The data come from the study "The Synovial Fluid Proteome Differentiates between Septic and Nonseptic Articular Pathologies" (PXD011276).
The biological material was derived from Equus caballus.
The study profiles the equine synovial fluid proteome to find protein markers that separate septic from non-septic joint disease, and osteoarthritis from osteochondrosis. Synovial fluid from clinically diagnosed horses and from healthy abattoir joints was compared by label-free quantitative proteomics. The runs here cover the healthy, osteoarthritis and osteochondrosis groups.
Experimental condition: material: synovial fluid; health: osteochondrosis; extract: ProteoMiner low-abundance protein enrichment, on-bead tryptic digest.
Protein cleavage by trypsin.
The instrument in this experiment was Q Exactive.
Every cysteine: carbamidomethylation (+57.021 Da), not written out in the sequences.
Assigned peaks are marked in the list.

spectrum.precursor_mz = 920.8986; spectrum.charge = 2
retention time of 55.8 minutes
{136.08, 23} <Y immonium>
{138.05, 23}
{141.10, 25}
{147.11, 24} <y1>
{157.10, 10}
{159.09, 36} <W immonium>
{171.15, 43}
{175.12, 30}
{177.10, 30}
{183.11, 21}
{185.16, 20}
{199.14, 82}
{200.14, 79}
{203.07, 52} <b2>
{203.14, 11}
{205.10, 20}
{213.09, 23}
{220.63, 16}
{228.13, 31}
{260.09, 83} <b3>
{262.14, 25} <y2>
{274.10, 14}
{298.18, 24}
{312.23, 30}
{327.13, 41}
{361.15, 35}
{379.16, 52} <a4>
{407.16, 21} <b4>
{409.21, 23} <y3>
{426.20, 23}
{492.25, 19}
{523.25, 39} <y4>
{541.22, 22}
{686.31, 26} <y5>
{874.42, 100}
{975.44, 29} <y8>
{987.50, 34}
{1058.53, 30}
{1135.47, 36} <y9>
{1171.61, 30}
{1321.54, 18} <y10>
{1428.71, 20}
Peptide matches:
- SDGFLWCSTTYNFDK, probability 99%
Elemental formula: C83H113N19O27S | Mass error: +2.8 ppm | Intensity explained: 35% | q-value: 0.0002 | Order not fixed by the main ion series: S1-D2, S8-T10